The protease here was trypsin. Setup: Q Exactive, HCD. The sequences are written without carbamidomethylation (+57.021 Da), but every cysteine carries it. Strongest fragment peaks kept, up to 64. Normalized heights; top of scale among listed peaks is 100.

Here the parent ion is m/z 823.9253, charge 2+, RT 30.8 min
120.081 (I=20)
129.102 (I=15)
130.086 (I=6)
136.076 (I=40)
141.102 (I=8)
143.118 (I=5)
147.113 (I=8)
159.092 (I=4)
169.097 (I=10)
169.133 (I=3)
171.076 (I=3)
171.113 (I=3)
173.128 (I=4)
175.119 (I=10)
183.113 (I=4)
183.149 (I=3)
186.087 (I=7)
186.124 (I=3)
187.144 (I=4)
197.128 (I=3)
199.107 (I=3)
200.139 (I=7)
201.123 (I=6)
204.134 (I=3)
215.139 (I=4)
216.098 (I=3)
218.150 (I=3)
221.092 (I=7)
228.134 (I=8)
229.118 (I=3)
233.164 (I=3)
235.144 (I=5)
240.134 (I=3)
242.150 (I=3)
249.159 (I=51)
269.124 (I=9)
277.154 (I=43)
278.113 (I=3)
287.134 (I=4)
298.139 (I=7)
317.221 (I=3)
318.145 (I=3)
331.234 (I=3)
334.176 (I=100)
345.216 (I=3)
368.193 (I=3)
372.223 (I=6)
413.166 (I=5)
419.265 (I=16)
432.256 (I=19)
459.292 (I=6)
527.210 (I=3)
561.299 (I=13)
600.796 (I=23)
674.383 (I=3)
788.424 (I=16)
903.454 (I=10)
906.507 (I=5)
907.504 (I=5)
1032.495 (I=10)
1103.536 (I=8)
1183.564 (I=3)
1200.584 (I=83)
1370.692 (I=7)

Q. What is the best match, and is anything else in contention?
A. LYGLPAEDNIEGSLR [0.99]

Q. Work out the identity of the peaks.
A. 136.08 [Y immonium] | 141.10 [internal PA-CO] | 143.12 [internal GL-CO] | 169.10 [internal PA] | 171.11 [internal GL] | 173.13 [internal SL-CO] | 175.12 [y1] | 183.11 [internal SL-H2O] | 200.14 [internal NI-CO] | 201.12 [internal SL] | 221.09 [internal YG] | 228.13 [internal NI] | 249.16 [a2] | 277.15 [b2] | 298.14 [internal PAE] | 334.18 [b3] | 413.17 [internal PAED] | 432.26 [y4] | 527.21 [internal PAEDN] | 561.30 [y5] | 600.80 [y11(2+)] | 674.38 [y6] | 788.42 [y7] | 903.45 [y8] | 1032.50 [y9] | 1103.54 [y10] | 1183.56 [y11-NH3] | 1200.58 [y11] | 1370.69 [y13]